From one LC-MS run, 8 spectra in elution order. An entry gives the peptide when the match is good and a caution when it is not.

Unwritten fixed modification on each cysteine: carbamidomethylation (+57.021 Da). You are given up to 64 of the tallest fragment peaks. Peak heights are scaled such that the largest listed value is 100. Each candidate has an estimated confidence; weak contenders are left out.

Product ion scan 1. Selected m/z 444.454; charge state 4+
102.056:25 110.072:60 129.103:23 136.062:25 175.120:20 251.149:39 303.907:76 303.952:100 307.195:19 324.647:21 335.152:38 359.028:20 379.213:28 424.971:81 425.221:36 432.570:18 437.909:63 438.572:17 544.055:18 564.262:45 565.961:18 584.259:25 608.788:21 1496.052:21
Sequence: IHQPQAHEGEPSECR
Match confidence: 0.90
Monoisotopic mass: 1773.7853 Da | Protein: Papilin (Papln, Q9EPX2) | Location: 702-716 | Species: Mus musculus
Peak annotations:
110.072: H immonium
564.262: b10²⁺
251.149: b2
335.152: y2
425.221: QPQA internal
379.213: b3
102.056: E immonium
324.647: y5²⁺
175.120: y1

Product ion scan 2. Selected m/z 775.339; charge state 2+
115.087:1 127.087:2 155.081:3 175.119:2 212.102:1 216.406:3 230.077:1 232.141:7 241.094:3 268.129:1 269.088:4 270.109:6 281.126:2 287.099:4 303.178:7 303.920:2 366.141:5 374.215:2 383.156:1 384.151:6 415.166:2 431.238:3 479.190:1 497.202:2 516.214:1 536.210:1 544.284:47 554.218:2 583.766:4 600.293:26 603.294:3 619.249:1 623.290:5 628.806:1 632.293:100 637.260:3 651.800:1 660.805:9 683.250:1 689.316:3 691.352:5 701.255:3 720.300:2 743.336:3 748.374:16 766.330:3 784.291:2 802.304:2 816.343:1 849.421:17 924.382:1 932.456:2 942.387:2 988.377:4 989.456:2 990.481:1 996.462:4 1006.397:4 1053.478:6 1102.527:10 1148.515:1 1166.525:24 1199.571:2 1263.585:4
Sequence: GGPDDRGM[Oxidation]GGSRESR
Match confidence: 0.90
Monoisotopic mass: 1548.6699 Da | Protein: Eukaryotic translation initiation factor 4H (Eif4h, Q9WUK2) | Location: 131-145 | Species: Mus musculus
Peak annotations:
748.374: y7
691.352: y6
766.330: p-H2O²⁺
637.260: b7-H2O
175.119: y1
802.304: b8
784.291: b8-H2O
212.102: b3

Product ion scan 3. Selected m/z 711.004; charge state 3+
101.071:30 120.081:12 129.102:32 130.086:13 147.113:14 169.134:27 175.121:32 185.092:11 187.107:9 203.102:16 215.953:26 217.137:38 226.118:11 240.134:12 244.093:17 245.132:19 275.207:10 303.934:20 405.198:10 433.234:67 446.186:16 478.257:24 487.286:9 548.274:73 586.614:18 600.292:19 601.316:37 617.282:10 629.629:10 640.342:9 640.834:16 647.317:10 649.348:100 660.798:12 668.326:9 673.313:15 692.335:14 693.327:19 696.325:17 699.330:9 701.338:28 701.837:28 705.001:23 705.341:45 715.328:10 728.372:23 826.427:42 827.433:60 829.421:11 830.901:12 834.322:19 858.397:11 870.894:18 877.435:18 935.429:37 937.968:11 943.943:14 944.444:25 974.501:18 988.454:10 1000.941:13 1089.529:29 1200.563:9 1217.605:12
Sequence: LMEDTEDWRPRPGTGQSR
Match confidence: 0.90
Monoisotopic mass: 2129.9912 Da | Protein: PDZ and LIM domain protein 7 (Pdlim7, Q3TJD7) | Location: 148-165 | Species: Mus musculus
Peak annotations:
649.348: y11²⁺
548.274: y5
705.341: p-NH3³⁺
217.137: a2
935.429: b16²⁺
175.121: y1
101.071: Q immonium
944.444: y16²⁺ iso1
478.257: y9²⁺
705.001: p-H2O³⁺
834.322: b7
245.132: b2
586.614: y15³⁺
870.894: y15-NH3²⁺
640.834: y11-NH3²⁺
673.313: y17³⁺
943.943: y16²⁺
1000.941: y17-NH3²⁺
629.629: y16³⁺
715.328: b11²⁺
640.342: y11-H2O²⁺

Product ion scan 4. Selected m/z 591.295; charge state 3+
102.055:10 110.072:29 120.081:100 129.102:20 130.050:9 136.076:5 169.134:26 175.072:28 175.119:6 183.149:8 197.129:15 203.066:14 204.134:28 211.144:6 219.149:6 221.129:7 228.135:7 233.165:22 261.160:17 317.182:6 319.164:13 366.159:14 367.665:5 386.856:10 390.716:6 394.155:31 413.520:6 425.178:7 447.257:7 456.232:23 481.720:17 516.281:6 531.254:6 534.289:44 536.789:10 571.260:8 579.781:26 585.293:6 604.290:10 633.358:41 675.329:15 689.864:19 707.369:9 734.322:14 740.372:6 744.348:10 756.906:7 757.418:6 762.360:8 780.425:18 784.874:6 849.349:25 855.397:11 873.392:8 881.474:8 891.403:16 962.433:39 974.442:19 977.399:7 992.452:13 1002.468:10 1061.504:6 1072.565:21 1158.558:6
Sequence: KKPYECGECGRIFK
Match confidence: 0.60
Peak annotations:
120.081: F immonium
204.134: y3²⁺
129.102: b2²⁺
974.442: b8-H2O
780.425: y6
992.452: b8
102.055: E immonium
585.293: p-H2O³⁺
390.716: y6²⁺
136.076: Y immonium
Another precursor seems to contribute: DSFDDRGPSLNPVLDYDHGSR (4+, m/z 591.27): y1 175.119, b2 203.066, y4 456.232, y5 571.260, y6 734.322, y7 849.349, y8 962.433, b9 977.399, y9 1061.504, y10 1158.558

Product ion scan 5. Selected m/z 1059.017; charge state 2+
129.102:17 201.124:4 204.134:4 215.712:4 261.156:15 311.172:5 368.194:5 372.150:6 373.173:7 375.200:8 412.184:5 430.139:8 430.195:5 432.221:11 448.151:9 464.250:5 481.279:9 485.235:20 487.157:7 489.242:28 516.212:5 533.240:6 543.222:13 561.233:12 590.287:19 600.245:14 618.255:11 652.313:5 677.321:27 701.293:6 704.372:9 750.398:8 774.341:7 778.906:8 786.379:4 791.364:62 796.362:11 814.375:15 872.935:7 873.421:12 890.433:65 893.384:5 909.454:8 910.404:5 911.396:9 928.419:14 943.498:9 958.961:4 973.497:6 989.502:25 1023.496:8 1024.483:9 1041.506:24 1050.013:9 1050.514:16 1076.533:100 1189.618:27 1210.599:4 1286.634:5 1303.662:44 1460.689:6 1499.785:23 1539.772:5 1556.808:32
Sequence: LSGDGMGPVNISVVNSTGGNGGK
Match confidence: 0.99
Monoisotopic mass: 2116.0219 Da | Protein: Keratin, type II cytoskeletal 7 (Krt7, Q9DCV7) | Location: 397-419 | Species: Mus musculus
Peak annotations:
1076.533: y12
890.433: y10
791.364: y9
1303.662: y14
1556.808: y17
489.242: y6
1189.618: y13
677.321: y8
989.502: y11
1041.506: b11
1499.785: y16
590.287: y7
129.102: y1-H2O
1050.514: p-NH3²⁺
814.375: b9
261.156: y3
928.419: b10
600.245: b7-H2O
543.222: b6-H2O
561.233: b6
796.362: b9-H2O
618.255: b7
432.221: y5
1024.483: b11-NH3
911.396: b10-NH3
1050.013: p-H2O²⁺
778.906: y17²⁺
750.398: y16²⁺
1023.496: b11-H2O
375.200: y4
774.341: y9-NH3
872.935: y19²⁺
373.173: b4
533.240: a6
311.172: PVN internal
412.184: b5-H2O
910.404: b10-H2O
368.194: GPVN internal
1286.634: y14-NH3
430.195: b5
1539.772: y17-NH3
201.124: b2
204.134: y2
786.379: a9
958.961: y21²⁺

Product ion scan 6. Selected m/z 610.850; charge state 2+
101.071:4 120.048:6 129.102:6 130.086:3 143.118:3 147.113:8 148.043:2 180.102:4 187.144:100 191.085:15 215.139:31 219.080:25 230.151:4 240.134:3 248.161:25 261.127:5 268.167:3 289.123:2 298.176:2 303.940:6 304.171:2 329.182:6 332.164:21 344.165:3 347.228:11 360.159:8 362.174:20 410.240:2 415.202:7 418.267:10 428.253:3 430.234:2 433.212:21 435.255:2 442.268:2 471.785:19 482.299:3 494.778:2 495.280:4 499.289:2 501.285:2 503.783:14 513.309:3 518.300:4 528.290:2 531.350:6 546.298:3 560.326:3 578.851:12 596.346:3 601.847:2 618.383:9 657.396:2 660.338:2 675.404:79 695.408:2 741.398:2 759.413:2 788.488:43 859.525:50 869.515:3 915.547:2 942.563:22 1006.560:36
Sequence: TLM[Oxidation]ALGSLAVTK
Match confidence: 0.99
Monoisotopic mass: 1219.6846 Da | Protein: Transgelin (Tagln, P37804) | Location: 129-140 | Species: Mus musculus
Peak annotations:
187.144: a2
675.404: y7
859.525: y9
788.488: y8
1006.560: y10
215.139: b2
219.080: M[Oxidation]A internal
248.161: y2
942.563: y10-CH4SO
433.212: b4
332.164: LM[Oxidation]A internal
362.174: b3
471.785: y10-CH4SO²⁺
191.085: M[Oxidation]A-CO internal
503.783: y10²⁺
578.851: p-CH4SO²⁺
347.228: y3
418.267: y4
618.383: y6
147.113: y1
415.202: b4-H2O
329.182: ALGS internal
129.102: y1-H2O
531.350: y5
261.127: LM[Oxidation] internal
518.300: a5
230.151: y2-H2O
482.299: b5-CH4SO
344.165: b3-H2O
130.086: y1-NH3
560.326: y11²⁺
546.298: b5
528.290: b5-H2O
298.176: b3-CH4SO
657.396: y7-H2O
601.847: p-H2O²⁺
494.778: y10-H2O²⁺

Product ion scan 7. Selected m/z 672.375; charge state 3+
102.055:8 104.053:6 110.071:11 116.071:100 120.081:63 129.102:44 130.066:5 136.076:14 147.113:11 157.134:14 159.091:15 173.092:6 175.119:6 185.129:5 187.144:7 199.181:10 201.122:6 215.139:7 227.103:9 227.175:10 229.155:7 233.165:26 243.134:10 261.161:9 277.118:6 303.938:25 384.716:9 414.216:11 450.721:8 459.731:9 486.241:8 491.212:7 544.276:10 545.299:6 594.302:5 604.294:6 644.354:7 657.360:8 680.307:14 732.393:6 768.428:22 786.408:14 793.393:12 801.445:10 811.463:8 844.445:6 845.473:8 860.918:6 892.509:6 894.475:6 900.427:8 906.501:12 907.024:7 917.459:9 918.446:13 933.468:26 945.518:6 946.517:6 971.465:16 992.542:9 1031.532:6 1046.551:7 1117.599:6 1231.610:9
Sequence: FLDDLKTLDQKLEGVALP
Match confidence: 0.90
Monoisotopic mass: 2014.0987 Da | Protein: Syntaxin-binding protein 2 (Stxbp2, Q64324) | Location: 576-593 | Species: Mus musculus
Peak annotations:
116.071: y1
120.081: F immonium
233.165: a2
261.161: b2
102.055: E immonium
811.463: y15-H2O²⁺
229.155: y2
491.212: b4
732.393: b6
946.517: b8
604.294: b5

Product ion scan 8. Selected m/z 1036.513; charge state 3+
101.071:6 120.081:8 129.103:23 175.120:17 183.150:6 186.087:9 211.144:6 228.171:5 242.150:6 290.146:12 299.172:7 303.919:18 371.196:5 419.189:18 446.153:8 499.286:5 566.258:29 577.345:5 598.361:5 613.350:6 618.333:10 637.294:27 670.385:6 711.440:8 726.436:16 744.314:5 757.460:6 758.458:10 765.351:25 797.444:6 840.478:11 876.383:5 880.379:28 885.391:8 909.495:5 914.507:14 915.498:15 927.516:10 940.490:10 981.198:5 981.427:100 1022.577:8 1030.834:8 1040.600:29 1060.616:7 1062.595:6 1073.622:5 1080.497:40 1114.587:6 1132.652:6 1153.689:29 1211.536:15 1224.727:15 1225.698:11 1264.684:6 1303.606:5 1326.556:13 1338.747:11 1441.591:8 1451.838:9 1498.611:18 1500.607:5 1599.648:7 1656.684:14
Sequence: VKLQELESLIANLGTGDDMVTDQAFEDR
Match confidence: 0.99
Monoisotopic mass: 3106.5129 Da | Protein: Laminin subunit gamma-1 (Lamc1, P02468) | Location: 1045-1072 | Species: Mus musculus
Peak annotations:
981.427: y8
1080.497: y9
1040.600: b9
1153.689: b10
566.258: y4
880.379: y7
637.294: y5
765.351: y6
419.189: y3
1498.611: y13
175.120: y1
726.436: b13²⁺
1224.727: b11
1211.536: y10
1656.684: y15
1326.556: y11
290.146: y2
840.478: b7
940.490: b18-NH3²⁺
927.516: b8
1451.838: b13
186.087: AN internal
1441.591: y12
885.391: y16²⁺
120.081: F immonium
1030.834: p-NH3³⁺
1022.577: b9-H2O
711.440: b6
1599.648: y14
299.172: IAN internal
1114.587: b21²⁺
101.071: Q immonium
242.150: LQ internal
211.144: b2-NH3
228.171: b2
876.383: y16-H2O²⁺
598.361: b5
577.345: b10²⁺
909.495: b8-H2O
499.286: KLQE internal

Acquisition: This sample is of Mus musculus origin. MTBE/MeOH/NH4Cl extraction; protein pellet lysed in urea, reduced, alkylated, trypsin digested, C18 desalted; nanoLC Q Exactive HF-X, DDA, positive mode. Sample conditions: genotype: wild type; health: healthy. Enzyme: trypsin. MS2 spectra: HCD, acquired on Q Exactive HF-X.